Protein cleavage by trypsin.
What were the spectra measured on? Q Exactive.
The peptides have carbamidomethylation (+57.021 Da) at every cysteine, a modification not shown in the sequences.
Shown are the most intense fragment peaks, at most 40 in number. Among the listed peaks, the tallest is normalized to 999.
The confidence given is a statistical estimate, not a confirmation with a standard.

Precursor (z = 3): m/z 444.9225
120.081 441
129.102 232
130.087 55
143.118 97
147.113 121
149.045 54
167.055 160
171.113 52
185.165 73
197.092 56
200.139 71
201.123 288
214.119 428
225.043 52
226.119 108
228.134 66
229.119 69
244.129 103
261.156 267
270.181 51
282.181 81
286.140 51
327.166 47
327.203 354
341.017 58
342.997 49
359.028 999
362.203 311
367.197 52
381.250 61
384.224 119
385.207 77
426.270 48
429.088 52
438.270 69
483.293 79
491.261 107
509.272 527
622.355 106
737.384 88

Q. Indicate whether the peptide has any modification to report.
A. No modifications to list.

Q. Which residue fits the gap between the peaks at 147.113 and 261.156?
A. The spacing comes out at 114.043. That corresponds to asparagine (N), residue mass 114.043.

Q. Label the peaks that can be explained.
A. y1 +K 147.113; y2 +N 261.156; y3 +T 362.203; y4 +F 509.272; y5 +I 622.355; y6 +D 737.384; b2 +VN 214.119; b3 +L 327.203; b4 +V 426.270; b5 +G 483.293; y1-H2O 129.102; y1-NH3 130.087; y2-NH3 244.129; y4-H2O 491.261; b2-NH3 197.092; int GI-CO 143.118; int GI 171.113; int NL-CO 200.139; int ID-CO 201.123; int NL 228.134; int ID 229.119; int LVG 270.181; int GID 286.140; int NLVG 384.224; int VGID 385.207; imm. F 120.081

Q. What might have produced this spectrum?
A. VNLVGIDIFTNK
Posterior probability: 99%

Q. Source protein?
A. Eukaryotic translation initiation factor 5A (A0A8C4F0L8), residues 57 to 68 (other genes whose proteins hold it: 1).

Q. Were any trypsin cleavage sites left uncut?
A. Missed sites: 0.

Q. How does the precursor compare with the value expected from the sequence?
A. Calc. m/z 444.9222, error +0.6 ppm.

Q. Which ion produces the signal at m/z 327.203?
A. m/z 327.203 is labelled b3, which refers to the first 3 residues (VNL), charge 1+.